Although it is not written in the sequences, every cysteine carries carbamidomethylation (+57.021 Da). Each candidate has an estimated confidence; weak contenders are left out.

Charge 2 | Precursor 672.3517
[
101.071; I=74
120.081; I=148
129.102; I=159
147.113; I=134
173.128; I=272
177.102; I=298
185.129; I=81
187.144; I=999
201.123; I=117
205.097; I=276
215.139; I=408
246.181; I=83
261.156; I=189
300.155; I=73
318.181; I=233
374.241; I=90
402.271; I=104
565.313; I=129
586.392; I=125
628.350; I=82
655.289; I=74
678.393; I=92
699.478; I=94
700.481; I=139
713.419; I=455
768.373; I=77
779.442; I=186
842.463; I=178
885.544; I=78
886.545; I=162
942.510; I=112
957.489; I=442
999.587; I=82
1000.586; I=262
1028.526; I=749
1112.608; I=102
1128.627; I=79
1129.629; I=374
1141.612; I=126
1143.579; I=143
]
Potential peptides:
1. SLSNYTLGIGYR: good, 90%
Formula: C60H94N16O19
Bonds covered: 5 of 11
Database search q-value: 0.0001
Precursor neutral mass: 1342.689 Da
Peak annotations: 173.128 is a2 | 201.123 is b2 | 565.313 is y5 | 678.393 is y6 | 779.442 is y7 | 942.510 is y8 | 1143.579 is y10
Likely interfering peptide: TLENGEIALGVVK (2+), giving 147.113 is y1 | 215.139 is b2 | 246.181 is y2 | 402.271 is y4 | 586.392 is y6 | 699.478 is y7 | 885.544 is y9 | 999.587 is y10 | 1128.627 is y11

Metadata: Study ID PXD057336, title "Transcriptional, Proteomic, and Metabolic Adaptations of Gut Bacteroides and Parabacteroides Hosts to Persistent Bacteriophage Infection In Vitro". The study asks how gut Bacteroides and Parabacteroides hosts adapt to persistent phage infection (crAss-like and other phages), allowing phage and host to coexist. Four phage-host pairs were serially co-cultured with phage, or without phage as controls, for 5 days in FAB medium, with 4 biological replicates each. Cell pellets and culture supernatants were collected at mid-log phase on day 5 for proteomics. Peptides were generated by digestion with trypsin. MS instrument: Orbitrap Exploris 480 | fragmentation: HCD.